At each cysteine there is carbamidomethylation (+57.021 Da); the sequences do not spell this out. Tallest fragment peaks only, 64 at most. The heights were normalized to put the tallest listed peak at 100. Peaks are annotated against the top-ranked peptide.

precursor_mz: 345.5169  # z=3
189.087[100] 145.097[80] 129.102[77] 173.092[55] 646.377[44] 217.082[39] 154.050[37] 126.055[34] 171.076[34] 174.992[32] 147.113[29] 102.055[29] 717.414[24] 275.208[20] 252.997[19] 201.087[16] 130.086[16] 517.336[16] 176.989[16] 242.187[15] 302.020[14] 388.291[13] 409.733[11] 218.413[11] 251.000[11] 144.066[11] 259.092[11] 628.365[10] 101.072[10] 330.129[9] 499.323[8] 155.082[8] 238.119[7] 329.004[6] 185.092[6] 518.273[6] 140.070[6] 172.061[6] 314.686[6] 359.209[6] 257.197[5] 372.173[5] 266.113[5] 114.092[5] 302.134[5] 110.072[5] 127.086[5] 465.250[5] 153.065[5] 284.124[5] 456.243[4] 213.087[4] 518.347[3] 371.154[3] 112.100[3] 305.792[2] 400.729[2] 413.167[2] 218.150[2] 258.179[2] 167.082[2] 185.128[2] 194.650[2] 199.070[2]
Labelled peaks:
y1 +K 147.113
y2 +K 275.208
y3 +L 388.291
y3++ 194.650
y4 +E 517.336
y5 +E 646.377
y6 +A 717.414
y6++ 359.209
y7++ +T 409.733
b2 +SE 217.082
y1-H2O 129.102
y1-NH3 130.086
y2-H2O 257.197
y2-NH3 258.179
y4-H2O 499.323
y5-H2O 628.365
y5-H2O++ 314.686
y7-H2O++ 400.729
y8-H2O++ 465.250
b2-H2O 199.070
b4-H2O 371.154
a2 189.087
internal-ETA-H2O 284.124
internal-ETA 302.134
internal-AEE 330.129
immonium E 102.055
Interpretation: SETAEELKK
Reliability: 0.99
Mods: none
Molecular formula: C43H75N11O18
Calculated monoisotopic mass: 1033.5292 Da
Share of listed intensity explained: 49%
Cleavages seen: 7 of 8
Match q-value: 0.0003
Organism: Homo sapiens
Precursor neutral mass: 1033.529 Da
Order taken from the database: S1-E2

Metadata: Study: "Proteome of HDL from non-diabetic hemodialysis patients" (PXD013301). In terms of species, the sample is from Homo sapiens. Sample details: material: HDL from plasma; clinical group: hemodialysis, non-diabetic. Protease: trypsin. The mass spectrometer was Q Exactive.